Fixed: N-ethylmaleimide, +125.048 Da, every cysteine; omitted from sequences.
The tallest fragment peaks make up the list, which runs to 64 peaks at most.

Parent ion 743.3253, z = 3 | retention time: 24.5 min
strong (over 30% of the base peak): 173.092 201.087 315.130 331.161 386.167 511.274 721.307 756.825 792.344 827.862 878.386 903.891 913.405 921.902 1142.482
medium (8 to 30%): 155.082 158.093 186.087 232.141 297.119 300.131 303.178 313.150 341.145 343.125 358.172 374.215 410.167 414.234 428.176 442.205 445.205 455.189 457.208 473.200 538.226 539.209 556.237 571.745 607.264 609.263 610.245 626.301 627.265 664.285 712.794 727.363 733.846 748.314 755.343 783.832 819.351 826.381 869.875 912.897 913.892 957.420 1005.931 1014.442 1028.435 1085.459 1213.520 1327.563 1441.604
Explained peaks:
  158.093 y1-17
  173.092 a2
  186.087 int NA
  201.087 b2
  232.141 y2
  297.119 b3-18
  300.131 int ANN
  303.178 y3
  315.130 b3
  331.161 int ASTA
  358.172 a4
  374.215 y4
  386.167 b4
  445.205 a5
  455.189 b5-18
  457.208 y9^2
  473.200 b5
  511.274 y5
  556.237 b6-18
  571.745 y12^2
  607.264 y13^2
  626.301 y6
  664.285 y14^2
  712.794 y15-17^2
  721.307 y15^2
  748.314 y16-17^2
  755.343 y7
  756.825 y16^2
  783.832 y17-17^2
  792.344 y17^2
  819.351 y18-17^2
  826.381 y8
  827.862 y18^2
  869.875 y19-17^2
  878.386 y19^2
  912.897 y20-18^2
  913.405 y9
  921.902 y20^2
  957.420 y21^2
  1005.931 y22-17^2
  1014.442 y22^2
  1028.435 y10
  1085.459 y11
  1142.482 y12
  1213.520 y13
  1327.563 y14
  1441.604 y15
Top candidate: AENASTAAANNAGGDSAEDHAAGR (prob. 99%)
Modifications: none
Chemical formula: C85H134N32O39
Calculated monoisotopic mass: 2226.9486 Da
Precursor mass error: +2.5 ppm
Share of listed intensity explained: 88%
Bonds covered: 21 of 23
Organism: Drosophila melanogaster

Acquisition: The sample was obtained from Drosophila melanogaster. Conditions of this sample: strain: S2R+; material: cells; silac mix: Hakai knockdown (heavy) vs lacZ control knockdown (light), forward. The digestion used trypsin. The peptide ions were fragmented by HCD; the mass spectrometer was Q Exactive Plus.